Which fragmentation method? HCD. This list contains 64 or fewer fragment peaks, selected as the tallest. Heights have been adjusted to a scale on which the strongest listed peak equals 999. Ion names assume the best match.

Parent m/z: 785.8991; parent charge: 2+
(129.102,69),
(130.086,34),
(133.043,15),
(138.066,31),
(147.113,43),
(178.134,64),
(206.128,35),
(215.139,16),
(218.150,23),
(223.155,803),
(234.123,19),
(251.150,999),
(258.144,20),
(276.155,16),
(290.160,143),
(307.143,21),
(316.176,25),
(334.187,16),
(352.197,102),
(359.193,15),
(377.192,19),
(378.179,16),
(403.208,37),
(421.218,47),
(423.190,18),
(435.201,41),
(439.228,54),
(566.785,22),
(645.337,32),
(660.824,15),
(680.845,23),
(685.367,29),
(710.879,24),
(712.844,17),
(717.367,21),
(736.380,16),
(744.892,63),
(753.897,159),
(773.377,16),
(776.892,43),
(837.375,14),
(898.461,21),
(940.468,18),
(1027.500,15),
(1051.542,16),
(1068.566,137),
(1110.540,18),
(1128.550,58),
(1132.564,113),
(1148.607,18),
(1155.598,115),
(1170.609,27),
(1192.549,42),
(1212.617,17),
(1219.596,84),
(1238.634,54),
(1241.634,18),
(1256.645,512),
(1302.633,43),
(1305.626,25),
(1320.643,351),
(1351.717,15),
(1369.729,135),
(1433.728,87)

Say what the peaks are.
* 129.102 = y1-H2O
* 130.086 = y1-NH3
* 147.113 = y1
* 215.139 = internal LT
* 223.155 = a2
* 251.150 = b2
* 258.144 = y2-H2O
* 276.155 = y2
* 334.187 = b3-H2O
* 352.197 = b3
* 359.193 = y3-CH4SO
* 421.218 = b4-H2O
* 423.190 = y3
* 439.228 = b4
* 566.785 = y9++
* 660.824 = y11++
* 685.367 = y12-CH4SO++
* 712.844 = b12++
* 717.367 = y12++
* 753.897 = precursor-CH4SO++
* 773.377 = y6-CH4SO
* 776.892 = precursor-H2O++
* 837.375 = y6
* 1068.566 = y9-CH4SO
* 1132.564 = y9
* 1148.607 = b10
* 1155.598 = y10-CH4SO
* 1219.596 = y10
* 1256.645 = y11-CH4SO
* 1302.633 = y11-H2O
* 1320.643 = y11
* 1369.729 = y12-CH4SO
* 1433.728 = y12

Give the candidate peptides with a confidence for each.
{"HLTSPVVREEM[Oxidation]EK": 0.99}

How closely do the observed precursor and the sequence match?
Calculation gives m/z 785.8983, hence an error of +1.0 ppm.

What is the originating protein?
Interleukin enhancer-binding factor 3 (ILF3, Q12906), residues 170 to 182.

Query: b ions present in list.
b2, b3, b4, b10 and b12.